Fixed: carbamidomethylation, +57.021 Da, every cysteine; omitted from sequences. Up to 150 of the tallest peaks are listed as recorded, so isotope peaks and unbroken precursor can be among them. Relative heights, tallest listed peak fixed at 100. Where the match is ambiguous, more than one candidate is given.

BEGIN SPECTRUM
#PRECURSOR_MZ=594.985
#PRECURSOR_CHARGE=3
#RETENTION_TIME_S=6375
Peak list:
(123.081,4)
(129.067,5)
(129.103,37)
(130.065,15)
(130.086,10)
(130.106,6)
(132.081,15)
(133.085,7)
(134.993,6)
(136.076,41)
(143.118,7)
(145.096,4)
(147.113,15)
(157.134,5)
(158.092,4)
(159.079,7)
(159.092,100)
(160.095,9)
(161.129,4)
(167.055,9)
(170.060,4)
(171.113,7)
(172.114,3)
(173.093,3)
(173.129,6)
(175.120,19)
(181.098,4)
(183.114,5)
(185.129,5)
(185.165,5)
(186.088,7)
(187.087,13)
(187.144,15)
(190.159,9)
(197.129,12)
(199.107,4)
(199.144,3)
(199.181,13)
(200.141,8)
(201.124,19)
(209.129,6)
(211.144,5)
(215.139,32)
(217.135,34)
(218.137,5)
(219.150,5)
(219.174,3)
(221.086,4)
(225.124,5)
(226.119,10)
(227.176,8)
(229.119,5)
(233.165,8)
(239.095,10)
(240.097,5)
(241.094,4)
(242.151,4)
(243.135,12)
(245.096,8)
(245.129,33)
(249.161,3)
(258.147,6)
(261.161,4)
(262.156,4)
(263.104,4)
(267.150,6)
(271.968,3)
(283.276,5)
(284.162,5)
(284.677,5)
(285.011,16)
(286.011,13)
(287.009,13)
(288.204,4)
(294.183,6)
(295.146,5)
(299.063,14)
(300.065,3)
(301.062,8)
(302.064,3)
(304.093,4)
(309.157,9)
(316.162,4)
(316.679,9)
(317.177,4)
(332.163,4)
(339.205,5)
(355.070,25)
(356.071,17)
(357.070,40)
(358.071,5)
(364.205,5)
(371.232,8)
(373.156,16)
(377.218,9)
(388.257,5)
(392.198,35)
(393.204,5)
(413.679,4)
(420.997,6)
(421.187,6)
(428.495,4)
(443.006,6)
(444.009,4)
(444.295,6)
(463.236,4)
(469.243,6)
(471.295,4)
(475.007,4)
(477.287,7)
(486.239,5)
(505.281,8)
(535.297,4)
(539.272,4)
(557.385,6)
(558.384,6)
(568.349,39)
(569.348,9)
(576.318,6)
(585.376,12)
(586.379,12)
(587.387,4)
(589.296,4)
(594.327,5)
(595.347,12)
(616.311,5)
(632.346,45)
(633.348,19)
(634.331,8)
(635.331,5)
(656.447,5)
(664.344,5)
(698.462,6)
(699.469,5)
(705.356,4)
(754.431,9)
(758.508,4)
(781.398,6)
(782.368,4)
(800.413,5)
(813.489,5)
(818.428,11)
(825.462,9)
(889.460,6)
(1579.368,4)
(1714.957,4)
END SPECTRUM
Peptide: ELFPFFIAWPM[Oxidation]QLK
Probability correct: 99%
Mods: oxidation on M11
Elemental formula: C90H127N17O19S
Theoretical neutral mass: 1781.9215 Da
Matched intensity: 37%
Peak labels:
129.10,y1-H2O
130.09,y1-NH3
130.11,y1-H2O isotope
147.11,y1
159.09,W immonium
160.10,W immonium isotope
215.14,a2
225.12,b2-H2O
243.14,b2
284.68,y5-CH4SO 2+
316.68,y5 2+
371.23,y3-NH3
373.16,internal PM[Oxidation]Q
388.26,y3
392.20,internal FPF
393.20,internal FPF isotope
469.24,b4-H2O
471.30,y4-CH4SO
486.24,internal PM[Oxidation]QL
505.28,internal LFPF
535.30,y4
539.27,internal FPFF
568.35,y5-CH4SO
569.35,y5-CH4SO isotope
576.32,internal PFFIA
616.31,b5-H2O
632.35,y5
633.35,y5 isotope
634.33,b5
635.33,b5 isotope
754.43,y6-CH4SO
781.40,b6
818.43,y6
825.46,y7-CH4SO
889.46,y7

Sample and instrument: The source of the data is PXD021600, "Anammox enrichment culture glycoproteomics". The study covers Candidatus Kuenenia stuttgartensis and Candidatus Brocadia sapporoensis. Conditions of this sample: material: enrichment culture biomass. Proteins were cut into peptides with trypsin. Which instrument and fragmentation? Q Exactive and HCD.